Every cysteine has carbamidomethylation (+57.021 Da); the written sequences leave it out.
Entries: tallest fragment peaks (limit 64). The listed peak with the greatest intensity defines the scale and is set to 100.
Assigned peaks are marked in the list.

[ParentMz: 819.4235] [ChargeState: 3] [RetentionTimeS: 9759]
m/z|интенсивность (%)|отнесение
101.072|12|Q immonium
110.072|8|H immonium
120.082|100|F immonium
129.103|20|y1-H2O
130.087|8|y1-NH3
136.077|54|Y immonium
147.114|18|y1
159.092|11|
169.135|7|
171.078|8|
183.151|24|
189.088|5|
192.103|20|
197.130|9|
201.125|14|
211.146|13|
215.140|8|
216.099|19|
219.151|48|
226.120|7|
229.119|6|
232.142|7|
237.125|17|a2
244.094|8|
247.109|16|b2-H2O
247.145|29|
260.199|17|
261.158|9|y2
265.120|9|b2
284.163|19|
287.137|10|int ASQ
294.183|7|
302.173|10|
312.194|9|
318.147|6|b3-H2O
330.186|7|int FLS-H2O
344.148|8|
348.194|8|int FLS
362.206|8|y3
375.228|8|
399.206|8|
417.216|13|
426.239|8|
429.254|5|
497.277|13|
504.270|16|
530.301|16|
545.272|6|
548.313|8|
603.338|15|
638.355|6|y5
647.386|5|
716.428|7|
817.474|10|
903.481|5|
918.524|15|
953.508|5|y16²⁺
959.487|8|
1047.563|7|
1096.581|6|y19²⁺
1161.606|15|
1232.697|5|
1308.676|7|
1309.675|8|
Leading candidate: YTASQIEN[Deamidated]IEHFLSAIYLTNK 0.70; or something unlisted 0.30
Neutral mass: 2455.249 Da

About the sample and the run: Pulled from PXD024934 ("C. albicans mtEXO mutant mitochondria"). Sample species: Candida albicans. The protein sample was treated with trypsin for digestion. Acquired on LTQ Orbitrap Elite with HCD.